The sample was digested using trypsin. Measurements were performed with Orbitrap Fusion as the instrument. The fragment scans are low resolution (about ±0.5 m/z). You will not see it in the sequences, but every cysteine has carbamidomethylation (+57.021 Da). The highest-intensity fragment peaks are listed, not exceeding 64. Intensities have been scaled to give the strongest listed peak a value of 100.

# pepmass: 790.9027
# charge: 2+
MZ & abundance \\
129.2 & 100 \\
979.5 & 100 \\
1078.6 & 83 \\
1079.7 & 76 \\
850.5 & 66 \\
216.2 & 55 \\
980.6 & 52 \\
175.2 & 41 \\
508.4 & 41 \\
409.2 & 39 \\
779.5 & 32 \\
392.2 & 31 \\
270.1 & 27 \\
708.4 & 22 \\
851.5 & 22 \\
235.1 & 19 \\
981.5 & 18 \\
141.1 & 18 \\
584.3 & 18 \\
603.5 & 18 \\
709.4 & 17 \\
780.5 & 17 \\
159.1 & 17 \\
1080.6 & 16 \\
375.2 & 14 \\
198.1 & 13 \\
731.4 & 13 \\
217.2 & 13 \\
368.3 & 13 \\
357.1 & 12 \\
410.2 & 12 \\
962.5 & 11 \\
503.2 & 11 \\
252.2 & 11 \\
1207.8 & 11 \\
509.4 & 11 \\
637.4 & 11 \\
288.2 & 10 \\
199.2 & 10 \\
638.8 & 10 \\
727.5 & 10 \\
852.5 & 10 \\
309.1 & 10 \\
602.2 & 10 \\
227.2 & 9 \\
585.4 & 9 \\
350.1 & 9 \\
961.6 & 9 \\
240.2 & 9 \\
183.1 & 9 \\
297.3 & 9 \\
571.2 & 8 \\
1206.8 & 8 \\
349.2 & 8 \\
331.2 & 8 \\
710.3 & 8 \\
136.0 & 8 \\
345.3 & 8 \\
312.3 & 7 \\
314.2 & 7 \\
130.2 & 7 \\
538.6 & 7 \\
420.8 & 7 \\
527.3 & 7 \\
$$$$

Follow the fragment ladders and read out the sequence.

Precursor at m/z 790.9027 and 2+, hence neutral mass 1579.791 Da.

The y series goes from the C-terminus, and its starting value is water plus a proton (19.018):
y1 175.2: +156.2 = R
y2 312.3: +137.1 = H
y3 409.2: +96.9 = P
y4 508.4: +99.2 = V
y5 637.4: +129.0 = E
y6 708.4: +71.0 = A
y7 779.5: +71.1 = A
y8 850.5: +71.0 = A
y9 979.5: +129.0 = E
y10 1078.6: +99.1 = V
y11 1206.8: +128.2 = K/Q
The gap from the last y ion to the whole peptide (MH+) is 374.0, which corresponds to a gap that this step does not resolve

From the N-terminus, the b series, with one proton (1.007) as its origin:
b2 159.1: +158.1 = possibly A + S, or G + T (order not shown)
b3 288.2: +129.1 = E
b4 375.2: +87.0 = S
b5 503.2: +128.0 = K/Q
b6 602.2: +99.0 = V
b7 731.4: +129.2 = E

Partial sequence: {158.1}ES(K/Q)VEAAAEVPHR.

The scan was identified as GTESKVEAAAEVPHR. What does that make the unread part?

158.1 Da is GT, whose residues add up to 158.069.
Peptide mass: 1579.795 Da (calculated).

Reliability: 99%
Peak labels: b2-H2O = 141.1 | b2 = 159.1 | y1 = 175.2 | b3-H2O = 270.1 | b3 = 288.2 | y2 = 312.3 | b4-H2O = 357.1 | b4 = 375.2 | y3-NH3 = 392.2 | y3 = 409.2 | y3 M+1 = 410.2 | b5 = 503.2 | y4 = 508.4 | y4 M+1 = 509.4 | b6-H2O = 584.3 | b6 = 602.2 | y5 = 637.4 | y6 = 708.4 | b7 = 731.4 | y7 = 779.5 | y7 M+1 = 780.5 | y8 = 850.5 | y8 M+1 = 851.5 | y9-NH3 = 962.5 | y9 = 979.5 | y9 M+1 = 980.6 | y10 = 1078.6 | y11 = 1206.8